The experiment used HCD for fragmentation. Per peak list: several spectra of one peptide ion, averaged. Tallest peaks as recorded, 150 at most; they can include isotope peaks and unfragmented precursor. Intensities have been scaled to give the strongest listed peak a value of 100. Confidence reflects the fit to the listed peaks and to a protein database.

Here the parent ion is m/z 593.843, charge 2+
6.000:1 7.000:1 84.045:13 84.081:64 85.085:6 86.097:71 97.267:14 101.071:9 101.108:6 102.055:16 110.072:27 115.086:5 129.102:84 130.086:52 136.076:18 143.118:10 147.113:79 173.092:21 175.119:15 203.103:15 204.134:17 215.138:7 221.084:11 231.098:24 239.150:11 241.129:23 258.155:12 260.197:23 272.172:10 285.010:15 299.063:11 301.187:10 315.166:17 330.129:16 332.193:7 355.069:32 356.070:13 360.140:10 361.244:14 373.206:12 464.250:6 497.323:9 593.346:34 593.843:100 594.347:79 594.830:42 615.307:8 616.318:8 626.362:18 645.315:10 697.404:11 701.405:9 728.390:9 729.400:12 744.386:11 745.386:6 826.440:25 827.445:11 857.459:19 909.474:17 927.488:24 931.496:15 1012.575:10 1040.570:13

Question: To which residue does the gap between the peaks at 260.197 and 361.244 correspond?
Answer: Gap of 101.047 observed, consistent with residue mass 101.048 for threonine (T).

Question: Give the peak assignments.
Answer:
mz,ion
147.113,y1 +K
260.197,y2 +L
361.244,y3 +T
497.323,b5
626.362,b6 +E
697.404,b7 +A
826.440,b8 +E
927.488,b9 +T
464.250,b9^2
1040.570,b10 +L
129.102,y1-H2O
130.086,y1-NH3
239.150,b2-NH3
909.474,b9-H2O
1012.575,a10
593.843,p^2
330.129,EAE internal
84.045,imm. E-H2O
84.081,imm. K-NH3
86.097,imm. L/I
101.108,imm. K
102.055,imm. E
85.085,imm. K-NH3+i
594.347,p^2+i
827.445,b8+i

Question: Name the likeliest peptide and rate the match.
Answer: VRAAVEAETLK
Conf.: very strong